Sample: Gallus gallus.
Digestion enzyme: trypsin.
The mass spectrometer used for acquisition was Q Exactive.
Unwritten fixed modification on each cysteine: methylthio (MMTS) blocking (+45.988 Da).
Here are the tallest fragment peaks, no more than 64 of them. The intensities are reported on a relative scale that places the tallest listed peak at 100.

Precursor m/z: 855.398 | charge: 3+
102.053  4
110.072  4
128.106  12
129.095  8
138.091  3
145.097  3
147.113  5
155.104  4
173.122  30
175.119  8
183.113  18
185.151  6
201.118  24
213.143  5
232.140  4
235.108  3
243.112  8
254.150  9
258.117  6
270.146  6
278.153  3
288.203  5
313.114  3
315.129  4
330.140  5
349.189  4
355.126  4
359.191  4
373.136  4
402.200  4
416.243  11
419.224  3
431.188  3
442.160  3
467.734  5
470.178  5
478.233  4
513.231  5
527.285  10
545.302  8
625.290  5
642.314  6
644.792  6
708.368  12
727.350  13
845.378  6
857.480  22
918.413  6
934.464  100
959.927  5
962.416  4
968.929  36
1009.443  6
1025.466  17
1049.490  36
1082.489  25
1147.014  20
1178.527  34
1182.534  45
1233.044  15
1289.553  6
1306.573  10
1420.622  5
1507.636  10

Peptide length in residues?
22 residues.

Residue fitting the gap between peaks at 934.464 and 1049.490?
The step is 115.026; aspartate (D) has residue mass 115.027 and matches it.

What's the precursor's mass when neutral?
In daltons, 2563.172, from (m/z − 1.00728) × 3.

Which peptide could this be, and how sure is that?
VTAENITEQREDEDEAQKEAMK
Conf.: almost certain, 99%

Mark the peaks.
147.11: y1, 278.15: y2, 349.19: y3, 478.23: y4, 934.46: y8, 467.73: y8 2+, 1049.49: y9, 1178.53: y10, 918.41: y15 2+, 968.93: y16 2+, 1025.47: y17 2+, 1082.49: y18 2+, 1147.01: y19 2+, 1182.53: y20 2+, 1233.04: y21 2+, 845.38: y14-NH3 2+, 959.93: y16-H2O 2+, 183.11: b2-H2O, 254.15: b3-H2O, 315.13: internal AEN

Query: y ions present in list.
y1, y2, y3, y4, y8, y9, y10, y15, y16, y17, y18, y19, y20 and y21.

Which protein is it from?
non-specific serine/threonine protein kinase (SLK, E1BQV7), residues 524 to 545.

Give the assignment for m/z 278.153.
What appears at m/z 278.153 is y2, namely the last 2 residues (MK), charge 1+.

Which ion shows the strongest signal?
m/z: 934.464 | Ion: y8 | Description: the last 8 residues (EAQKEAMK), charge 1+